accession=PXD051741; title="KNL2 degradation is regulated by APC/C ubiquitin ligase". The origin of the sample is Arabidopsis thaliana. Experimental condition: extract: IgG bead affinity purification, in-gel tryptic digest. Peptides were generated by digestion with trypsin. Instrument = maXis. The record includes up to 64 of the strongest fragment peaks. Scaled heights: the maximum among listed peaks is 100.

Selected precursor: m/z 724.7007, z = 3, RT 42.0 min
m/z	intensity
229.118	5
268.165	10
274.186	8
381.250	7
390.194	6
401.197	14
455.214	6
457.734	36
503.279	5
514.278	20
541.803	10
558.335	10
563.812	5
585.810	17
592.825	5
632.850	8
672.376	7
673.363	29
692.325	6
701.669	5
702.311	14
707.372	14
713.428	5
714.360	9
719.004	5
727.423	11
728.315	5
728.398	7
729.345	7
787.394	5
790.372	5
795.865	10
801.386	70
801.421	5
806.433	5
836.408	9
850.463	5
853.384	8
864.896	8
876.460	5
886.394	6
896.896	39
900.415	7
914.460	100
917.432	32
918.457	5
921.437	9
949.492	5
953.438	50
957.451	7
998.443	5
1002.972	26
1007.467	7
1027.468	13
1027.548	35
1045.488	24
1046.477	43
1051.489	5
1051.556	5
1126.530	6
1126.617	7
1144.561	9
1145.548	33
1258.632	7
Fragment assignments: 274.186 (y2), 558.335 (y5), 672.376 (y6), 801.421 (y7), 1045.488 (y9), 1144.561 (y10), 702.311 (b6), 801.386 (b7), 401.197 (b7^2), 914.460 (b8), 457.734 (b8^2), 1027.548 (b9), 514.278 (b9^2), 1126.617 (b10), 563.812 (b10^2), 1027.468 (y9-H2O), 850.463 (b8-CH4SO), 229.118 (internal EV), 455.214 (internal PEEV)
Top candidate: M[Oxidation]AKPEEVLIVEDENGNIVR isolated at M+1
Conf.: fairly confident
PTMs: oxidation on M1 | Monoisotopic mass: 2170.0940 Da